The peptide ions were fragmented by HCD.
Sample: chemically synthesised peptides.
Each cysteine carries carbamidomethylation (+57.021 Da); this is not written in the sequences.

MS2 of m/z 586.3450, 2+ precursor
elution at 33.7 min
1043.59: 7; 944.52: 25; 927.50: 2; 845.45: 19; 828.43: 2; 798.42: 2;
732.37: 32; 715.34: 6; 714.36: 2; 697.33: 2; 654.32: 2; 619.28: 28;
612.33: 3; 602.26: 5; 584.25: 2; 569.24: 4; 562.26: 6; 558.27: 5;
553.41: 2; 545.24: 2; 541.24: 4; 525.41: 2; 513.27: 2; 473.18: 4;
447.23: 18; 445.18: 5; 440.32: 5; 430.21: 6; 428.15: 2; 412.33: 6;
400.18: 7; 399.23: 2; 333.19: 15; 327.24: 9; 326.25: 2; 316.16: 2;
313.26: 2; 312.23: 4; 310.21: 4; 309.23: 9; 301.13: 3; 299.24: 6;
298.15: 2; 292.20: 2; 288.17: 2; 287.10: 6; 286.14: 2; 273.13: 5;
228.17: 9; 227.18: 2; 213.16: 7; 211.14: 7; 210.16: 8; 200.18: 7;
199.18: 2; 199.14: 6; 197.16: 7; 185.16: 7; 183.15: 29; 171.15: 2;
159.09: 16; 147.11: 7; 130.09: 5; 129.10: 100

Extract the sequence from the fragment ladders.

Precursor record: m/z 586.3450 | charge 2+ | neutral mass 1170.675 Da.

y ions: C-terminus first, starting mass water plus a proton (19.018):
y1 147.11: +128.09 = K
y2 333.19: +186.08 = W
y3 447.23: +114.04 = N
y4 562.26: +115.03 = D
y5 619.28: +57.02 = G
y6 732.37: +113.09 = L/I
y7 845.45: +113.08 = L/I
y8 944.52: +99.07 = V
y9 1043.59: +99.07 = V
Taking the last y ion from MH+ leaves 128.09 = K

We read the b series from the N-terminus, starting from a proton (1.007):
b2 228.17: +227.16 = a gap that fits K + V (order open)
b3 327.24: +99.07 = V
b4 440.32: +113.08 = L/I
b5 553.41: +113.09 = L/I

Peptide matched to the spectrum: KVVILGDNWK, computed mass 1170.676 Da. The steps do not tell L from I, so the letters chosen there are not shown by the ladders.

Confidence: 0.99
Ions assigned: y1-18 (129.10), y1-17 (130.09), y1 (147.11), W immonium (159.09), internal VV-28 (171.15), internal VI-28 (185.16), internal VV (199.14), internal IL-28 (199.18), a2 (200.18), b2-18 (210.16), b2-17 (211.14), internal VI (213.16), internal IL (227.18), b2 (228.17), internal NW-28 (273.13), internal LGD (286.14), internal GDN (287.10), a3 (299.24), internal NW (301.13), b3-18 (309.23), b3-17 (310.21), internal VVI (312.23), y2-17 (316.16), b3 (327.24), y2 (333.19), internal ILGD (399.23), internal LGDN (400.18), a4 (412.33), y3-17 (430.21), b4 (440.32), y3 (447.23), internal GDNW (473.18), a5 (525.41), y4-17 (545.24), b5 (553.41), y4 (562.26), y5-17 (602.26), y5 (619.28), y6-18 (714.36), y6-17 (715.34), y6 (732.37), y7-17 (828.43), y7 (845.45), y8-17 (927.50), y8 (944.52), y9 (1043.59)